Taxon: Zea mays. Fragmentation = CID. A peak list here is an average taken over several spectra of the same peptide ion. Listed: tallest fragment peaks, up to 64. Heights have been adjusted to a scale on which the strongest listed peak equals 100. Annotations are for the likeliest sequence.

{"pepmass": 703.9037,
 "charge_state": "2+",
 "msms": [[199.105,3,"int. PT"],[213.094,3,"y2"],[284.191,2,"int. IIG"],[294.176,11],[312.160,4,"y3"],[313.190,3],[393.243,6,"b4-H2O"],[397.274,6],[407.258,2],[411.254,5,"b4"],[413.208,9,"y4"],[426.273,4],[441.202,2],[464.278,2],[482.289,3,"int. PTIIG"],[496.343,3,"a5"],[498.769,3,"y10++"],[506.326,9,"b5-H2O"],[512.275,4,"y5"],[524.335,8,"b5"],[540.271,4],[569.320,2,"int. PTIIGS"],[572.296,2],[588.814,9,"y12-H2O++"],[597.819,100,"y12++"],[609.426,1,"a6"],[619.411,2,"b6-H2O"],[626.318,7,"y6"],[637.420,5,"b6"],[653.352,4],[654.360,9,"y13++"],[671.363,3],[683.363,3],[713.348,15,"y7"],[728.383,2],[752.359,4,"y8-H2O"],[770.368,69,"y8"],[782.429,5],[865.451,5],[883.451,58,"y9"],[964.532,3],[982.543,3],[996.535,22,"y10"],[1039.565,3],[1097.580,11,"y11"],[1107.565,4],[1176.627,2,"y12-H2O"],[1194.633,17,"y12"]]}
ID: VLPTIIGSNVTVGH [99%]
Modified residues: none | Theoretical neutral mass: 1405.7929 Da | Explained intensity: 85% | Bonds covered: 12 of 13